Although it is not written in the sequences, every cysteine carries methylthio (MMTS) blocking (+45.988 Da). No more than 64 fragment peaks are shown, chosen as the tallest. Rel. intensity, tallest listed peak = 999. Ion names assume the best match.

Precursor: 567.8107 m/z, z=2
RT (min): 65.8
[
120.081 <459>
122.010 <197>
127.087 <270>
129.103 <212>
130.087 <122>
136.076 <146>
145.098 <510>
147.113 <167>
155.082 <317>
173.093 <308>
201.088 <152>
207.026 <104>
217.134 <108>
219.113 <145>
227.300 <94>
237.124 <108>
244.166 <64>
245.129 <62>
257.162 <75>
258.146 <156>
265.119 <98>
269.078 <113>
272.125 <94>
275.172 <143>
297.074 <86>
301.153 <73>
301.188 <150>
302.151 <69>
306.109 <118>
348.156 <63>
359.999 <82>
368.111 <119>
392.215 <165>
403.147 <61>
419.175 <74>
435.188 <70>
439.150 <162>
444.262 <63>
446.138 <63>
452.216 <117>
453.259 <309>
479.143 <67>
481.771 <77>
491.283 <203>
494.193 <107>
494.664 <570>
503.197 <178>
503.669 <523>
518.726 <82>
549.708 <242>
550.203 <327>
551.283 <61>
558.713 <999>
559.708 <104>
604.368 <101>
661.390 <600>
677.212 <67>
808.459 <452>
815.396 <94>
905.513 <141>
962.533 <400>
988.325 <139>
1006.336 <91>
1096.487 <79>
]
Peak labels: {"y1 +K": 147.113, "y4 +SGT": 392.215, "y5 +V": 491.283, "y6 +I": 604.368, "y7 +G": 661.390, "y8 +F": 808.459, "y9 +P": 905.513, "y9^2": 453.259, "y10 +G": 962.533, "y10^2": 481.771, "b2 +TA": 173.093, "y1-18": 129.103, "y1-17": 130.087, "b2-18": 155.082, "a2": 145.098, "internal GPF": 302.151, "imm F": 120.081}
Best candidate: TAGPFGIVSGTK
Est. probability: 0.99
Not ruled out: none
PTMs: none; Precursor error: -1.1 ppm; Share of listed intensity explained: 39%; Order not shown by the fragments: T1-A2, S9-T11

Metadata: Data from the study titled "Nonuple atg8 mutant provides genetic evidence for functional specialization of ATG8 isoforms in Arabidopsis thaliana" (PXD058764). Origin (species): Arabidopsis thaliana. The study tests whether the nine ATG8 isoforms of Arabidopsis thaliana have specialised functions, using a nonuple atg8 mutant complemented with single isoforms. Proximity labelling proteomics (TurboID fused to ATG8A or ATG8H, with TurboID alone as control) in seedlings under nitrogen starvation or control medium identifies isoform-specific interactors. Sample details: strain: Col-0; material: seedlings, 7-day-old; extract: streptavidin pull-down of biotinylated proteins, on-bead trypsin digest. Proteins were proteolysed with trypsin. Fragmentation was carried out by HCD, with Orbitrap Exploris 480 as the instrument.